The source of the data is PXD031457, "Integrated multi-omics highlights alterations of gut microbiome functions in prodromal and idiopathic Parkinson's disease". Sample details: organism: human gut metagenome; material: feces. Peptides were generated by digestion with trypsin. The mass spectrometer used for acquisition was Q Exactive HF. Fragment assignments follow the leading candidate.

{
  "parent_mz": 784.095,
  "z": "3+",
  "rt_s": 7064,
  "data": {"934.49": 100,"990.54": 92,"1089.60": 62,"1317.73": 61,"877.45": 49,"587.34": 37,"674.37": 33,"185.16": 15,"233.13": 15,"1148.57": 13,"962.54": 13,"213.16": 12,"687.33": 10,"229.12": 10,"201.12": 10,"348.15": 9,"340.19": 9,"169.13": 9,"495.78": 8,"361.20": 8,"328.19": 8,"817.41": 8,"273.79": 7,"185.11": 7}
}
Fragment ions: 185.16 -> int. IV-CO | 201.12 -> int. ID-CO | 213.16 -> int. IV | 229.12 -> int. ID | 328.19 -> int. VID | 340.19 -> int. PEL | 348.15 -> int. PYS | 495.78 -> b8 2+ | 587.34 -> y5 | 674.37 -> y6 | 687.33 -> int. PYSPLE | 877.45 -> b7 | 934.49 -> y8 | 962.54 -> a8 | 990.54 -> b8 | 1089.60 -> b9 | 1148.57 -> y10 | 1317.73 -> b11
Proposed sequence: SFFRPELIVIDVPYSPLETK 90%
Modified residues: none
Elemental formula: C112H172N24O31
Intensity explained: 91%
Bonds covered: 8 of 19
Observed mass: 2349.263 Da
Order taken from the database: S1-L7, P13-Y14, P16-K20